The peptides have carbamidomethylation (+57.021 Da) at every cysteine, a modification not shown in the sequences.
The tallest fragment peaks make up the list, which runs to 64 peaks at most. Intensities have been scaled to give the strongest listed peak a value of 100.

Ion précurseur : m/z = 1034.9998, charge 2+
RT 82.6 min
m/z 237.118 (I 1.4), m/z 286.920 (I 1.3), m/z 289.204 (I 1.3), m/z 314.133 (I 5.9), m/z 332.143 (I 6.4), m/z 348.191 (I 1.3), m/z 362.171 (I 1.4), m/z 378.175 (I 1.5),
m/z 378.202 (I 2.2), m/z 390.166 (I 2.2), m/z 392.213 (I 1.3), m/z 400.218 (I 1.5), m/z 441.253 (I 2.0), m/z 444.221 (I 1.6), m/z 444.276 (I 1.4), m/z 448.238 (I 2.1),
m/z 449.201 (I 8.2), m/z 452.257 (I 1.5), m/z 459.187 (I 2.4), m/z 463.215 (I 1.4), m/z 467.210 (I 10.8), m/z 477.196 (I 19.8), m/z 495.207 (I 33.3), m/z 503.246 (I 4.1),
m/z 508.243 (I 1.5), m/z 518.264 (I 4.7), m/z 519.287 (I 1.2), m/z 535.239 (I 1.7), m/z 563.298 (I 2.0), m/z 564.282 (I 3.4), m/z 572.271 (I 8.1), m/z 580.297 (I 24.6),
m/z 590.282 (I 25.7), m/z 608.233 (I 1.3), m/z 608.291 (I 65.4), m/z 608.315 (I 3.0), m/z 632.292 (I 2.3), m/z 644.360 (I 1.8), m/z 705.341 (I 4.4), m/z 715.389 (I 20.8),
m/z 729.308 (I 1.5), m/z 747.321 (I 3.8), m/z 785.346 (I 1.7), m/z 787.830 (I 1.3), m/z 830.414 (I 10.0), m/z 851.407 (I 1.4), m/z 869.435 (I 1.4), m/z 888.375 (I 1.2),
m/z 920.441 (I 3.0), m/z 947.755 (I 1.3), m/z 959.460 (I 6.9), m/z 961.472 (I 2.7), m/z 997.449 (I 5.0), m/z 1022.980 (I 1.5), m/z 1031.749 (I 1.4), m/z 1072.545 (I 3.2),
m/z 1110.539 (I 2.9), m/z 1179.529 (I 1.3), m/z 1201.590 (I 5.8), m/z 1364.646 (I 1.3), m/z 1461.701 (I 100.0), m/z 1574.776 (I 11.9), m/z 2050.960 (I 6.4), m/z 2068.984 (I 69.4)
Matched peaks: 448.238 [y3], 715.389 [y6], 830.414 [y7], 959.460 [y8], 1072.545 [y9], 1201.590 [y10], 1364.646 [y11], 1461.701 [y12], 1574.776 [y13], 869.435 [y14^2], 332.143 [b3], 495.207 [b4], 608.291 [b5], 705.341 [b6], 997.449 [b8], 1110.539 [b9], 961.472 [y16-H2O^2], 314.133 [b3-H2O], 477.196 [b4-H2O], 590.282 [b5-H2O], 467.210 [a4], 580.297 [a5], 2068.984 [precursor], 378.202 [int(TYI)], 390.166 [int(PYE)], 503.246 [int(IPYE)], 535.239 [int(YELE)], 632.292 [int(PYELE)], 747.321 [int(PYELED)]
Top hit: ETTYIPYELEDPVACLR
Reliability: near certain, 99%
Next best: none close
Precursor mass error: +1.3 ppm
Backbone bonds with an ion: 10 of 16
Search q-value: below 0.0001
Stretches of unproven order: E1-T3, P12-A14, C15-R17

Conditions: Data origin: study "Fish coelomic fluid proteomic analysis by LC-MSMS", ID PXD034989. Cleavage enzyme: trypsin. The instrument was timsTOF Pro.